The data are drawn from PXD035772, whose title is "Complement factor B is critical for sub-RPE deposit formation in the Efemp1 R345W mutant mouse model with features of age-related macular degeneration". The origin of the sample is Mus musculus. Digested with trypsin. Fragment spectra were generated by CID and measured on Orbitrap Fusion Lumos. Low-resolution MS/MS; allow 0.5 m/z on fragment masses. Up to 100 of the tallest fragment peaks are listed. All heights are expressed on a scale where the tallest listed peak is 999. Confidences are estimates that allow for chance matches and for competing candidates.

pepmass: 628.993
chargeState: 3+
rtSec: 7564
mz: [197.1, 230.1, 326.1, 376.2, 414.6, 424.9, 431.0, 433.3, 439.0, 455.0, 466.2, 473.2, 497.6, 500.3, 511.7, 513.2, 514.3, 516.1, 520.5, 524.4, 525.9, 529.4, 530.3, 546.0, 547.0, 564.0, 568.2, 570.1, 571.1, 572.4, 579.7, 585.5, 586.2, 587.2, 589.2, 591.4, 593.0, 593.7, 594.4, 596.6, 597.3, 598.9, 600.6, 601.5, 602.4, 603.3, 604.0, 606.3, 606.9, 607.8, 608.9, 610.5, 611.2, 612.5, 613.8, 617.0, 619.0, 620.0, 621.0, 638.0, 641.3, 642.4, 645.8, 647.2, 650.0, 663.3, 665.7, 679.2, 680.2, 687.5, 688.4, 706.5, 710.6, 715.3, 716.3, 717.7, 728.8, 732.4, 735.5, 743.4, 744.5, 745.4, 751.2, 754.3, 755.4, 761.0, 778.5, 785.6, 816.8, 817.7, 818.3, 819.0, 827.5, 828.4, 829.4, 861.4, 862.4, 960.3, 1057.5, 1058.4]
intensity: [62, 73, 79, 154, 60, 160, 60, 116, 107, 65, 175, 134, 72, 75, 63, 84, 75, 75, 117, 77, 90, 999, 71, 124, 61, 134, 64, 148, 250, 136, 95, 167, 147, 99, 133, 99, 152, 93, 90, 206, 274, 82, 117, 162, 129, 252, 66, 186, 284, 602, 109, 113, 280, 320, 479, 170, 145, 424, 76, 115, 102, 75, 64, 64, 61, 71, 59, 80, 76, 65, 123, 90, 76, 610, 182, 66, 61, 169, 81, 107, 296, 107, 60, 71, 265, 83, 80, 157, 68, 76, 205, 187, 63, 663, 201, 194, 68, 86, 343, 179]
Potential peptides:
1. [TMT6plex]-NELEIPVEEHSFGR 99%
Matched intensity: 28%
Bonds covered: 8 of 13
Peptide ends: one end was not made by the enzyme
Residues whose order the peaks leave open: N1-E2, L3-E4, P6-V7, S11-F12, G13-R14
Labelled peaks: y4 at 466.2, b2 at 473.2, y9(2+) at 529.4, y5 at 603.3, b4 at 715.3, b4+i at 716.3, y6 at 732.4, b12(2+) at 827.5, b5 at 828.4, b5+i at 829.4, y7 at 861.4, y7+i at 862.4, y9 at 1057.5, y9+i at 1058.4